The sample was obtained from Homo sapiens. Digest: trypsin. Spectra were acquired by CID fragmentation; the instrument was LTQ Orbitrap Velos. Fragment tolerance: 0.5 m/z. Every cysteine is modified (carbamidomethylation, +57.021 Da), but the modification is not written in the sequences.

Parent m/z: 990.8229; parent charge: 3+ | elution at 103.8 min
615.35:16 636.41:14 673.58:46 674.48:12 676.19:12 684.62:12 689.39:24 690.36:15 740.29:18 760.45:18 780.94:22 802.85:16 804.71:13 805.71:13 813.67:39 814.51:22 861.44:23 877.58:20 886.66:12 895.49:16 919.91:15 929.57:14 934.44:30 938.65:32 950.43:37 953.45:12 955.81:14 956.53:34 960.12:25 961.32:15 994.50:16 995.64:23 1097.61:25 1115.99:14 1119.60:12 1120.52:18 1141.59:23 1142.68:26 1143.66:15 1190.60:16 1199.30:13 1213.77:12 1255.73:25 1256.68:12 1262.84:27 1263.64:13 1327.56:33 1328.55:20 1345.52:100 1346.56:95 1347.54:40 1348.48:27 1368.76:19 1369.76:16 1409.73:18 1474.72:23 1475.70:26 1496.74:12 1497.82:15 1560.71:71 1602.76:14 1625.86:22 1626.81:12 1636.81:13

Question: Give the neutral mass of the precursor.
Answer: 2969.447 Da, found by subtracting 1.00728 from the m/z and multiplying the difference by 3.

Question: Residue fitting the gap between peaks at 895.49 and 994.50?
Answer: Gap 99.01: valine (V), residue mass 99.07.

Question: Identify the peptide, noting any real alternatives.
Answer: R[Label:13C(6)15N(4)]LLGADSATVFNIQEPEEETANQEYK[Label:13C(6)15N(2)]
Confidence: secure, 99%

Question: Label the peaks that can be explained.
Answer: 636.41: b6; 673.58: y11++; 689.39: y5; 760.45: y6; 813.67: b15++; 861.44: y7; 877.58: b9-H2O; 895.49: b9; 994.50: b10; 1119.60: y9; 1141.59: b11 or b21++; 1255.73: b12; 1256.68: b12 13C; 1262.84: b23++; 1327.56: b24++; 1345.52: y11; 1346.56: y11 13C; 1368.76: b13; 1369.76: b13 13C; 1474.72: y12; 1475.70: y12 13C; 1602.76: y13; 1625.86: b15; 1626.81: b15 13C

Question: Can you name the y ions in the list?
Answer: y5, y6, y7, y9, y11, y12 and y13.

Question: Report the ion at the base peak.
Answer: The ion at m/z 1345.52 is y11, corresponding to the last 11 residues (PEEETANQEYK), charge 1+.

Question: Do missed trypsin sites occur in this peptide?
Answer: None present.

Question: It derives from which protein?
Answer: Palladin (PALLD, Q8WX93), residues 935 to 960.